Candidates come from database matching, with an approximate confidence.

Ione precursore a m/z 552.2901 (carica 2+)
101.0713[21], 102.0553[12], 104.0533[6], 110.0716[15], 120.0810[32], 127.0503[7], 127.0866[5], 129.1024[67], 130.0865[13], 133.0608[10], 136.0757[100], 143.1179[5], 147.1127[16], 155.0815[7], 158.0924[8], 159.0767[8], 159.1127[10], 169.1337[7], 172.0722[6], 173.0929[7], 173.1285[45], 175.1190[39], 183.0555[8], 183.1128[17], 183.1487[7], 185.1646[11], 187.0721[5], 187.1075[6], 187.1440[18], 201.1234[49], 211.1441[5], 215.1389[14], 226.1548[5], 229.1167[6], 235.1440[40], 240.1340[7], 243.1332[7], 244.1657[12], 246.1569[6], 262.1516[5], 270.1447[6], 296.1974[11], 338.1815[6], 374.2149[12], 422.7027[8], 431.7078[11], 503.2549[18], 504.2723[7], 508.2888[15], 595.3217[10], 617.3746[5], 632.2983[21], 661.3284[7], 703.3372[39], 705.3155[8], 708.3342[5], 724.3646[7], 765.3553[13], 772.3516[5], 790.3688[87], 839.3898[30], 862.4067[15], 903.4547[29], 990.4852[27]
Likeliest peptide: LSLSAEEQAR
Conf.: 0.99
PTMs: none
Molecular formula: C45H78N14O18
Calculated monoisotopic mass: 1102.5619 Da
Explained intensity: 42%
Bond coverage: 9 of 9
Source protein: E3 ubiquitin-protein ligase UBR1 (Ubr1, Q9VX91)
Residues: 1027-1036
Organism: Drosophila melanogaster
Order taken from the database: none
Explained peaks:
y(7)	790.3688
b(2)	201.1234
a(2)	173.1285
y(1)	175.1190
y(6)	703.3372
y(8)	903.4547
y(9)	990.4852
y(5)	632.2983
imm(Q)	101.0713
y(4)	503.2549
b(2)-H2O	183.1128
y(3)	374.2149
imm(E)	102.0553
b(3)-H2O	296.1974
y(1)-NH3	158.0924
y(2)	246.1569
y(7)-H2O	772.3516
Looks chimeric with: YVDESAVYR (2+), giving y(2) 338.1815, y(4) 508.2888, y(5) 595.3217, y(6) 724.3646, y(7) 839.3898

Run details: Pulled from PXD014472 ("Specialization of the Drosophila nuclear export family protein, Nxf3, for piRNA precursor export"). The sample was prepared from Drosophila melanogaster. Sample conditions: strain: w1118; material: ovary; genotype: wild type (control); time: 3-5 days old; treatment: Nxf3 immunoprecipitation; extract: anti-Nxf3 immunoprecipitate, on-bead trypsin digest. Protease for the digest: trypsin. Spectra from Q Exactive HF, fragmentation method HCD.